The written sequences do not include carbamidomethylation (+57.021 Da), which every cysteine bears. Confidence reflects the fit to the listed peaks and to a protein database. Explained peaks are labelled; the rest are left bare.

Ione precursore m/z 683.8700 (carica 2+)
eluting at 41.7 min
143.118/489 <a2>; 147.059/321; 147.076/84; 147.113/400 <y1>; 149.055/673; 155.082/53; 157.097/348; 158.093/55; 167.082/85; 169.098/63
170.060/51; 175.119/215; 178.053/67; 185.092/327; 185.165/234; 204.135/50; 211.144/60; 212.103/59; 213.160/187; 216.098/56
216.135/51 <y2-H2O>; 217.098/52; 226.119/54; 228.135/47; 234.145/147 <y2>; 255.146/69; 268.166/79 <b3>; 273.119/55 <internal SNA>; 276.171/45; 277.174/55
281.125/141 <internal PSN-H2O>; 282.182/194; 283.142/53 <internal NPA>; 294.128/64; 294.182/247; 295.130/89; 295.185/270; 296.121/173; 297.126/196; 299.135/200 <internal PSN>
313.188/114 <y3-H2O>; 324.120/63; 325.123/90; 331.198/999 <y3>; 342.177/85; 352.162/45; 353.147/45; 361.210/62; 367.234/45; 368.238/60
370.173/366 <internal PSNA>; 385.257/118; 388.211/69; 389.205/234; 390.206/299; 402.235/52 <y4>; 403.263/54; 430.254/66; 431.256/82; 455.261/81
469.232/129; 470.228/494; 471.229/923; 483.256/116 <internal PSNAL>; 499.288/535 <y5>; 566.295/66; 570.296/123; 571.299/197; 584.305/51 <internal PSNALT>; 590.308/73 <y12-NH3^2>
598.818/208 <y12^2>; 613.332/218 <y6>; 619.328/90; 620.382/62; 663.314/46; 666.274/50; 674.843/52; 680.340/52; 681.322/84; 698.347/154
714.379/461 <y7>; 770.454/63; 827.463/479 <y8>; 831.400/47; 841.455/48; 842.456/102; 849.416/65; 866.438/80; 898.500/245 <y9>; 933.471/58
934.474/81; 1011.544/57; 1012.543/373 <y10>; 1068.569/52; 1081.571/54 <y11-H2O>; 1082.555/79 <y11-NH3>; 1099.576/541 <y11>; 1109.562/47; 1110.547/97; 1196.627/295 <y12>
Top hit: AVPSNALTNPAPSK, probability 0.99
Calculated mass: 1365.7252 Da | Precursor mass error: +0.2 ppm | Intensity explained: 42% | Cleavages seen: 12 of 13 | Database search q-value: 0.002 | Protein match: Mitochondrial antiviral-signaling protein (MAVS, Q7Z434) | Location: 335-348 | Measured neutral mass: 1365.725 Da | Specificity: one end was not made by the enzyme | Residues the ladder does not order: A1-V2

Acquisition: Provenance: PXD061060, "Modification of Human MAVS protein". The sample originates from Homo sapiens. Sample details: strain: HEK293; material: immunoprecipitated MAVS protein gel band; genotype: MAVS overexpression (plasmid transfection); time: 24 h after transfection; extract: MAVS immunoprecipitation, in-gel trypsin digest. Digestion was done with trypsin. Setup: Orbitrap Exploris 480, HCD.